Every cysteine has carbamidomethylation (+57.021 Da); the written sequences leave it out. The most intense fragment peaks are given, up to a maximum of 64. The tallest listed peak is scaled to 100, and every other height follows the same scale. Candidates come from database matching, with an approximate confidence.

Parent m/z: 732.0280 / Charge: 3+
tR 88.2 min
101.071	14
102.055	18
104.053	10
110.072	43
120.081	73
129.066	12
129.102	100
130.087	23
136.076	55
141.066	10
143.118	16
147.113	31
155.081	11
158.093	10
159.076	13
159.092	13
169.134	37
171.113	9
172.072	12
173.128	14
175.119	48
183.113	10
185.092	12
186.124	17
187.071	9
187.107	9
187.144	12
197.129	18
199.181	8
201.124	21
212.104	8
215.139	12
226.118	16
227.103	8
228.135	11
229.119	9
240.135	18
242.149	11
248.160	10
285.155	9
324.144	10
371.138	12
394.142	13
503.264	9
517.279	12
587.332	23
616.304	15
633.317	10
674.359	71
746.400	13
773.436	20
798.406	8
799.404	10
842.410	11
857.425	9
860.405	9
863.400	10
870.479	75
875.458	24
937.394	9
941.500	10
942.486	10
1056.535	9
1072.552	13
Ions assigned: y1 = 175.119; y7 = 587.332; y8 = 674.359; y9 = 773.436; y10 = 870.479; y11 = 941.500; y12 = 1056.535; b2 = 229.119; b8 = 860.405; y1-NH3 = 158.093; b8-H2O = 842.410; a1 = 102.055; a2 = 201.124; internal GAV = 228.135; internal GVGA = 285.155; internal FMD = 394.142; immonium M = 104.053; immonium F = 120.081
Putative peptide: EVEKM(ox)GAVFMDAPVSGGVGAAR - 90%
Formula: C93H152N26O31S2
Theoretical neutral mass: 2193.0558 Da
Bond coverage: 9 of 21
Species: Homo sapiens
Precursor neutral mass: 2193.062 Da

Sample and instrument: The material is from Homo sapiens. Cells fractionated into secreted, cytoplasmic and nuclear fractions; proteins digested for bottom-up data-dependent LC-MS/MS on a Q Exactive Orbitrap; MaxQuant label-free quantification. Sample conditions: material: primary fibroblasts; treatment: untreated control; extract: cytoplasmic fraction; method: LC-MS/MS data-dependent, Q Exactive, label-free. Cleaved with trypsin. Fragmentation | HCD.